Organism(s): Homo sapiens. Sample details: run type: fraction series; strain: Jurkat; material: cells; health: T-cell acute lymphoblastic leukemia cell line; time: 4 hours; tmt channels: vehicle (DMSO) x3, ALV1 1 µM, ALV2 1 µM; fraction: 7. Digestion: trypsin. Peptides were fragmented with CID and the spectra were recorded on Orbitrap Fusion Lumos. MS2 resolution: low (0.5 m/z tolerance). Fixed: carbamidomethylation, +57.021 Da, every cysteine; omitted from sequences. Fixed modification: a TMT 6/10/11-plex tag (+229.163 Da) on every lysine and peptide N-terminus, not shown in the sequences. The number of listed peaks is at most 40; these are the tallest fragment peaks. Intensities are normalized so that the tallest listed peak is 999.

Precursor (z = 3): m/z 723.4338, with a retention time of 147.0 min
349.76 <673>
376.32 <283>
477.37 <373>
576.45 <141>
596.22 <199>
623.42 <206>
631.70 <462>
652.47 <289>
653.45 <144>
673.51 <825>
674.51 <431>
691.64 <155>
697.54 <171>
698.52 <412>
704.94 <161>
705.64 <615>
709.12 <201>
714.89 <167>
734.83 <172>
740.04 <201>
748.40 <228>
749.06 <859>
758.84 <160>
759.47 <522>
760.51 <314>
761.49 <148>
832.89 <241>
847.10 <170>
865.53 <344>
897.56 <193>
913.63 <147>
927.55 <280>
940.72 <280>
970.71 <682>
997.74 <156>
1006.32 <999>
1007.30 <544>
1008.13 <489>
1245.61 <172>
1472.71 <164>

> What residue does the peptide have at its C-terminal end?
K, lysine.

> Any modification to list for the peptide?
Nope.

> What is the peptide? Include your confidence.
PLPDRPTLAAFSPVTK
Chance of being right: 99%

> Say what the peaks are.
y1 = 376.32, y2 = 477.37, y3 = 576.45, b9²⁺ = 596.22, b10²⁺ = 631.70, b4 = 652.47, b4 13C = 653.45, y4 = 673.51, y4 13C = 674.51, b11²⁺ = 704.94, b12²⁺ = 748.40, y12²⁺ = 758.84, y5 = 760.51, y5 13C = 761.49